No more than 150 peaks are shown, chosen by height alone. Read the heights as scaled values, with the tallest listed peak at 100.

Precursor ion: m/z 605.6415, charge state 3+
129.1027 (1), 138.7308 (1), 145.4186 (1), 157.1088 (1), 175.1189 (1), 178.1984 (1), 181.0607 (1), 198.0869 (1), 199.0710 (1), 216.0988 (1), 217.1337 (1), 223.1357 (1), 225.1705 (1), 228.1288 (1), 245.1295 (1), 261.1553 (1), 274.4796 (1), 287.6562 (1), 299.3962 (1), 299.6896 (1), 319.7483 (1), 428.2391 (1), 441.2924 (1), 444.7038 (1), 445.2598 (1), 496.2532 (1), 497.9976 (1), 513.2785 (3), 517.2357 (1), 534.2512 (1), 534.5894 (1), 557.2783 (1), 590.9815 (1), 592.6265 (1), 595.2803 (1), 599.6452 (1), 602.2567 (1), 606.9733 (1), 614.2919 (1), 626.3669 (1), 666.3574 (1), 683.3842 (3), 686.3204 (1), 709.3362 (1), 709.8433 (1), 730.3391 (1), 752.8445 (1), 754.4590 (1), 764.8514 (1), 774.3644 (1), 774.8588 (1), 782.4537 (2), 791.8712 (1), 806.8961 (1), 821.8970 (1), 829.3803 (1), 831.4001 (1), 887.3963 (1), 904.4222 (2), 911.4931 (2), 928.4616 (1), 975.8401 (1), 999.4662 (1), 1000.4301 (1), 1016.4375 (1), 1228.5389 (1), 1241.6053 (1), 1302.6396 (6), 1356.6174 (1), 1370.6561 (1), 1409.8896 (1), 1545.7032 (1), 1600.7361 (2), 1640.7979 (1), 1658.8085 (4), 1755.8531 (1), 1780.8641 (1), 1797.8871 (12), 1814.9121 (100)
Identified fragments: y1 at 175.1189; y3 at 445.2598; y3++ at 223.1357; y4++ at 287.6562; y7 at 904.4222; y8++ at 517.2357; y10++ at 595.2803; y11 at 1302.6396; y12++ at 709.3362; y14 at 1658.8085; b4 at 513.2785; b5 at 626.3669; b6 at 683.3842; b7 at 782.4537; b8 at 911.4931; b11 at 1241.6053; b12 at 1370.6561; b14 at 1640.7979; y1-H2O at 157.1088; y3-NH3 at 428.2391; y4-NH3 at 557.2783; y5-NH3 at 686.3204; y7-NH3 at 887.3963; y8-NH3 at 1016.4375; y13-NH3++ at 764.8514; b4-NH3 at 496.2532; b6-NH3 at 666.3574; a7 at 754.4590; precursor at 1814.9121; y12++ M+1 at 709.8433
First choice: RLQDIGVENSEENRR
Probability correct: 0.90
Formula: C72H123N27O28
Monoisotopic mass: 1813.9031 Da
Bond coverage: 10 of 14
Residues the ladder does not order: L2-Q3, N9-E11, N13-R14

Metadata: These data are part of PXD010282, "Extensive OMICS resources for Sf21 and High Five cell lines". Species in the dataset: Spodoptera frugiperda and Trichoplusia ni. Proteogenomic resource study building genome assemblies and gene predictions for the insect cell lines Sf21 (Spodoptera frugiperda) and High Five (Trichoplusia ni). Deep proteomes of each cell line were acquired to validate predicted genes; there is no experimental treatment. The proteins were cleaved with trypsin. These are deconvoluted peaks, so an ion of higher charge, the precursor included, can appear at its 1+ m/z.